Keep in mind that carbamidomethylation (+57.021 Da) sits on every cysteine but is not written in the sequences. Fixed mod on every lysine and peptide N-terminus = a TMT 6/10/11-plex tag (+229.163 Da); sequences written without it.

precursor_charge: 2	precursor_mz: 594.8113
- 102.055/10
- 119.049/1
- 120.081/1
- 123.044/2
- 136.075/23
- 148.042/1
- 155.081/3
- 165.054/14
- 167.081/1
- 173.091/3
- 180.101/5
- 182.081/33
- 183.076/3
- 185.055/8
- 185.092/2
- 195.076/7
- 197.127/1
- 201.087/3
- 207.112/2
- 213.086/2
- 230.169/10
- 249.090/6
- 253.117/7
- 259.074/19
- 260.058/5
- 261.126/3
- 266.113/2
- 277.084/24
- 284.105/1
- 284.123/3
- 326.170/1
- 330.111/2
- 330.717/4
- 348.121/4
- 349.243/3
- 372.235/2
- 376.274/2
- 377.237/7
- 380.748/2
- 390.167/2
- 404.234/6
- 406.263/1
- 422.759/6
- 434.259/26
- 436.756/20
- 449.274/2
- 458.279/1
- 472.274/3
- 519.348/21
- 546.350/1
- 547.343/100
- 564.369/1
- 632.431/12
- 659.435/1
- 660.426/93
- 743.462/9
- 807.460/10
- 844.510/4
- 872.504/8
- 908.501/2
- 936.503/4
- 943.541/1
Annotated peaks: 547.343 b3, 660.426 b4, 182.081 y1, 434.259 b2, 277.084 int(M(ox)E), 136.075 Y immonium, 519.348 a3, 259.074 int(M(ox)E-H2O), 632.431 a4, 807.460 b5, 230.169 tag ion, 102.055 E immonium, 743.462 b5-CH4SO, 872.504 b6-CH4SO, 253.117 y2, 377.237 b1, 249.090 int(M(ox)E-CO), 936.503 b6, 348.121 int(M(ox)EA), 173.091 int(EA-CO), 349.243 a1, 183.076 int(EA-H2O), 261.126 int(IM(ox)), 201.087 int(EA), 330.111 int(M(ox)EA-H2O), 390.167 int(IM(ox)E), 406.263 a2, 943.541 b7-CH4SO, 120.081 F immonium
Leading candidate: FGLIM(ox)EAY
Match probability: 0.99
Mods: oxidation on M5
Calculated monoisotopic mass: 1187.6099 Da
Error: -1.6 ppm
Share of listed intensity explained: 79%
Cleavages seen: 7 of 7
Peptide ends: one end was not made by the enzyme

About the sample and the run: Sample organism: Mus musculus. Recorded for this sample: material: CD4+ T cell blasts; extract: streptavidin affinity purification; mixed: p110δ-AviTag vs control pull-down, unstimulated vs TCR-stimulated. For digestion, trypsin was used. The measurements used Q Exactive Plus as the mass spectrometer and HCD for fragmentation.